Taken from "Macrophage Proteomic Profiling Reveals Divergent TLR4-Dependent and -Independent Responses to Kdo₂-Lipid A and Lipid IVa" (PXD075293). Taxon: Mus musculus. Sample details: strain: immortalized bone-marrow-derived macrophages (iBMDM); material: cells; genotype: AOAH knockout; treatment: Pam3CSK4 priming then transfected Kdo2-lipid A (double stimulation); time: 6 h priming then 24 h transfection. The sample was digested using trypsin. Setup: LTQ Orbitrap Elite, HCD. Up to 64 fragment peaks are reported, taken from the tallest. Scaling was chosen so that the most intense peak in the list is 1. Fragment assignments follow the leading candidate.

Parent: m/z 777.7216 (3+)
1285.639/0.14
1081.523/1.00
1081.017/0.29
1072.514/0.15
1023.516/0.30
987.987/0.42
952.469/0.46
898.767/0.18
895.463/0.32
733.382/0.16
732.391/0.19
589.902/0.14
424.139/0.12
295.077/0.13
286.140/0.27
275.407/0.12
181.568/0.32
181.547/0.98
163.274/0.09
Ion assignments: 732.391 y7, 895.463 y8, 952.469 y16++, 987.987 y17++, 1023.516 y18++, 1081.017 y19++, 286.140 b3, 1072.514 y19-NH3++
Leading candidate: GIDAADYQTIQIFYPSKDGTK, probability 0.90
Molecular formula: C105H159N25O35
Error: -0.0 ppm
Intensity explained: 41%
Bond coverage: 6 of 20
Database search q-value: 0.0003
Protein: Prolyl endopeptidase (Prep, Q9QUR6)
Position in protein: 429-449
Protein's organism: Mus musculus
Observed mass: 2330.143 Da